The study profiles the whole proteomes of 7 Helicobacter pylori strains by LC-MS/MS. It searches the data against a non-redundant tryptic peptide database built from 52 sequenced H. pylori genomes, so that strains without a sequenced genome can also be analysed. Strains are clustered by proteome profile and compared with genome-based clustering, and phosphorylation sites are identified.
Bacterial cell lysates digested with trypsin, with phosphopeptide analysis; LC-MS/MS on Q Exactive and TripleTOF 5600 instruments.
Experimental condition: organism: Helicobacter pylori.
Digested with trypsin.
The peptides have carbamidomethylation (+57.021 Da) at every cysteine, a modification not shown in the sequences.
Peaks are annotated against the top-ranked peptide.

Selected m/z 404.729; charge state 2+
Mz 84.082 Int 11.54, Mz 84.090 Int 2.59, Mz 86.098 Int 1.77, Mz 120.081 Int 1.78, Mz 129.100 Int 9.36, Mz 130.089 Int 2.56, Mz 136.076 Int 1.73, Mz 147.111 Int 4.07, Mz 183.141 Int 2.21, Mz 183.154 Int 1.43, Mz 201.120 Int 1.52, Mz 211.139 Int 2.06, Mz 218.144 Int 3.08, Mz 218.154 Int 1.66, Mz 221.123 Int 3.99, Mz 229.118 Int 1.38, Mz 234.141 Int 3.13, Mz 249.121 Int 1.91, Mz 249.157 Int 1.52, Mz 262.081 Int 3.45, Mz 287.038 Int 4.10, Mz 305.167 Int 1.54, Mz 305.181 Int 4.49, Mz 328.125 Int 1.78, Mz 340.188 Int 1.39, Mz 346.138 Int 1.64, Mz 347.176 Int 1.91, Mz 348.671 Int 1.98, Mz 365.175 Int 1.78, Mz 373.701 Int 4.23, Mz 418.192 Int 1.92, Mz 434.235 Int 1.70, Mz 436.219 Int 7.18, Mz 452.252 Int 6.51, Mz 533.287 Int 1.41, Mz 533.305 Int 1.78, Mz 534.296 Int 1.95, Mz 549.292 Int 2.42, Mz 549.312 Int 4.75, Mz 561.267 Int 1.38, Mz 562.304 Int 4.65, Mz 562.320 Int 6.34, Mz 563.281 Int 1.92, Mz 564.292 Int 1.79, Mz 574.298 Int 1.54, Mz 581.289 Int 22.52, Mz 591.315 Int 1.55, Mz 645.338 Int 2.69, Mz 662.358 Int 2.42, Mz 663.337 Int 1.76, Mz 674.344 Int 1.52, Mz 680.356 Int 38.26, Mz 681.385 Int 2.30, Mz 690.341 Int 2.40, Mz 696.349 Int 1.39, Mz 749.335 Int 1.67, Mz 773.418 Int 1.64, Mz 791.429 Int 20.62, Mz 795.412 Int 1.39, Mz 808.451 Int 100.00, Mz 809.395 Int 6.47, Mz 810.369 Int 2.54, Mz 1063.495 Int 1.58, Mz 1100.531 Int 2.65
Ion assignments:
147.111 → y1 +K
218.154 → y2 +A
305.181 → y3 +S
452.252 → y4 +F
581.289 → y5 +E
680.356 → y6 +V
591.315 → b5
662.358 → b6 +A
130.089 → y1-NH3
201.120 → y2-NH3
434.235 → y4-H2O
563.281 → y5-H2O
663.337 → y6-NH3
340.188 → b3-NH3
574.298 → b5-NH3
84.082 → immonium K-NH3
120.081 → immonium F
Likeliest peptide: KVEFSAK
ID confidence: confident, 99%
Cleavages seen: 6 of 6
Precursor neutral mass: 807.443 Da
Order not fixed by the main ion series: none